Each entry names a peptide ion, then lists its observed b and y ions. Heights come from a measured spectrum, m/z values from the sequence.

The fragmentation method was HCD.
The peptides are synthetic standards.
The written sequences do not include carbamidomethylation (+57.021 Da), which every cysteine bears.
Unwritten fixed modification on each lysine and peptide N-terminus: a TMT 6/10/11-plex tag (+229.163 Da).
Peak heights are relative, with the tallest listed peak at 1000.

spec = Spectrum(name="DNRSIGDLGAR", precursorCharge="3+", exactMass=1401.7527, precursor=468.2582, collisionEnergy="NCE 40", mz=np.array([175.119,246.156,303.178,308.174,345.197,351.690,408.232,416.262,436.743,459.240,472.767,494.256,529.789,531.289,550.799,579.309,588.310,614.828,701.394,788.426]), i=np.array([590,40,190,230,740,80,20,1000,50,90,30,950,530,70,70,270,370,60,80,120]), annotation=["y1","y2","y3","b3^2","b1","b4^2","b5^2","y4","b6^2","b2","y9^2","b7^2","y10^2","y5","b8^2","b9^2","y6","b10^2","y7","y8"])

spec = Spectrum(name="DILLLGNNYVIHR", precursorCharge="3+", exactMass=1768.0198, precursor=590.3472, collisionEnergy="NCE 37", mz=np.array([175.119,213.135,262.669,312.178,344.200,345.197,401.222,425.262,458.281,524.330,571.365,684.449,687.394,797.533,801.437,854.555,915.480,968.598,972.501,1082.641,1085.585,1198.669,1245.704]), i=np.array([350,20,10,180,10,130,10,350,390,380,990,1000,210,190,140,130,100,70,300,60,70,10,10]), annotation=["y1","y3^2","y4^2","y2","y5^2","b1","y6^2","y3","b2","y4","b3","b4","y5","b5","y6","b6","y7","b7","y8","b8","y9","y10","b9"])

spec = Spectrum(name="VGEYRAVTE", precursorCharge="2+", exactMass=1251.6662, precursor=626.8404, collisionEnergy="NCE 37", mz=np.array([148.060,249.108,329.239,348.177,386.260,417.737,453.256,502.790,515.303,553.314,575.315,678.366,738.378,867.421,905.504,924.442,1004.573]), i=np.array([160,490,370,20,140,610,200,210,1000,230,70,250,690,40,30,530,10]), annotation=["y1","y2","b1","y3","b2","b5^2","b6^2","b7^2","b3","b8^2","y5","b4","y6","y7","b6","y8","b7"])

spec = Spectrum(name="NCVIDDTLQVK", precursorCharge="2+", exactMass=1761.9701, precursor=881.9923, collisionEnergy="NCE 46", mz=np.array([344.213,376.276,475.344,504.244,603.312,603.403,716.396,817.534,831.423,932.561,946.450,1047.498]), i=np.array([690,460,180,1000,420,60,130,20,200,10,330,60]), annotation=["b1","y1","y2","b2","b3","y3","b4","y5","b5","y6","b6","b7"])

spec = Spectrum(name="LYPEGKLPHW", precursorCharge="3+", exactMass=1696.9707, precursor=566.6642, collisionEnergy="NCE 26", mz=np.array([205.097,342.156,343.254,439.209,483.790,506.318,573.850,596.837,630.392,678.369,678.918,732.413,747.448]), i=np.array([50,70,50,230,90,90,420,60,1000,30,80,70,260]), annotation=["y1","y2","b1","y3","y6^2","b2","b6^2","y8^2","b7^2","y9^2","b8^2","b4","b9^2"])

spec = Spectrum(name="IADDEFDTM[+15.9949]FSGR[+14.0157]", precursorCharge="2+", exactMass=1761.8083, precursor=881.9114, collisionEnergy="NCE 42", mz=np.array([189.135,246.156,333.188,343.254,414.291,480.257,529.318,644.345,728.340,773.388,920.456,1035.483,1136.531]), i=np.array([600,260,170,990,390,250,840,1000,50,800,230,500,110]), annotation=["y1","y2","y3","b1","b2","y4","b3","b4","y6","b5","b6","b7","b8"])

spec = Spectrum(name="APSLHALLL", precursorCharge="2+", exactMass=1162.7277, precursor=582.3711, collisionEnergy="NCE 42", mz=np.array([245.186,301.207,368.221,403.740,460.282,485.292,598.376,735.435]), i=np.array([20,120,740,240,10,160,1000,20]), annotation=["y2","b1","b5^2","b6^2","b7^2","b3","b4","b5"])

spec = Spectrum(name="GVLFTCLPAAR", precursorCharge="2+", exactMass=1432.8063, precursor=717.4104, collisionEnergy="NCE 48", mz=np.array([175.119,246.156,287.192,317.193,386.260,414.246,499.344,527.330,646.413,687.361,747.460,788.408,907.491,935.477,1020.575,1048.561]), i=np.array([860,110,1000,50,970,360,870,80,380,50,160,40,70,30,20,30]), annotation=["y1","y2","b1","y3","b2","y4","b3","y5","b4","y6","b5","y7","b6","y8","b7","y9"])

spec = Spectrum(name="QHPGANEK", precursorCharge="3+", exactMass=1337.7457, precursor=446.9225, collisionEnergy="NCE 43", mz=np.array([248.147,325.185,358.229,376.276,495.288,505.318,592.340,619.361,690.398,747.420]), i=np.array([80,240,1000,560,710,210,90,220,120,320]), annotation=["b2^2","b4^2","b1","y1","b2","y2","b3","y3","y4","y5"])

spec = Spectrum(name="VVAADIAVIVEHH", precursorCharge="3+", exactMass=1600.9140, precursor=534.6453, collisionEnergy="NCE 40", mz=np.array([156.077,293.136,329.239,422.178,428.307,499.344,521.247,570.381,634.331,685.408,733.399,798.492,804.436,869.529,968.598]), i=np.array([440,110,110,70,130,180,140,120,110,1000,50,130,30,120,20]), annotation=["y1","y2","b1","y3","b2","b3","y4","b4","y5","b5","y6","b6","y7","b7","b8"])

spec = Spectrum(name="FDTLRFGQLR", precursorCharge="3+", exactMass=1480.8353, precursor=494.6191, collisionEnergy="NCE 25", mz=np.array([175.119,431.753,473.283,492.266,495.796,593.313,597.827,620.352,654.369]), i=np.array([118,118,59,529,1000,118,118,118,177]), annotation=["y1","b5^2","y4","b2","y8^2","b3","b8^2","y5","b9^2"])